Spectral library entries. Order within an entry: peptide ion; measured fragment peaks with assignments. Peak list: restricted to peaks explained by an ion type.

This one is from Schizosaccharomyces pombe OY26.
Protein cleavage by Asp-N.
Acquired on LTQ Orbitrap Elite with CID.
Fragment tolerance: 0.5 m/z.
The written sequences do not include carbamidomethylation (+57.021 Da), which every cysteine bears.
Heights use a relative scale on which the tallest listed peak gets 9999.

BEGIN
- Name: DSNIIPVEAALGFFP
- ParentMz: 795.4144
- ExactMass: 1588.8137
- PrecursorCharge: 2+
mass,int,Ion
263.23,275,y2
317.11,273,b3
430.41,1499,b4
515.30,435,a5
526.36,344,b5-NH3
543.24,2610,b5
739.64,471,b7
868.54,265,b8
932.60,684,y9-H2O
939.49,253,b9
1047.59,9999,y10
1048.58,1955,y10+i
1160.64,1007,y11
1161.75,379,y11+i
1327.77,873,b13
1328.96,296,b13+i
1474.87,1033,y14 or b14
END
Estimated confidence: 0.99

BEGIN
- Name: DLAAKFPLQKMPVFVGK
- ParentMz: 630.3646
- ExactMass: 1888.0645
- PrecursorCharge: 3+
mass,int,Ion
201.04,1852,a2
229.18,1216,b2
300.09,826,b3
554.55,2678,y15^3
646.34,6357,y6 or b6
696.16,3479,y12^2
759.83,1687,y13^2
777.37,2264,y7
778.39,1236,y7+i
795.66,5322,y14^2
831.24,9999,y15^2
856.55,967,b8
905.46,1121,y8
END
Estimated confidence: 0.99

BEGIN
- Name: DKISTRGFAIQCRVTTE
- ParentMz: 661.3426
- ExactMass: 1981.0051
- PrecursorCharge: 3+
mass,int,Ion
244.04,434,b2
623.19,2558,y16^3
765.23,901,y6
767.37,495,b13^2
813.85,6801,y14^2
816.90,668,b14^2
867.55,863,b15^2
870.36,9999,y15^2
893.30,920,y7
END
Estimated confidence: 0.99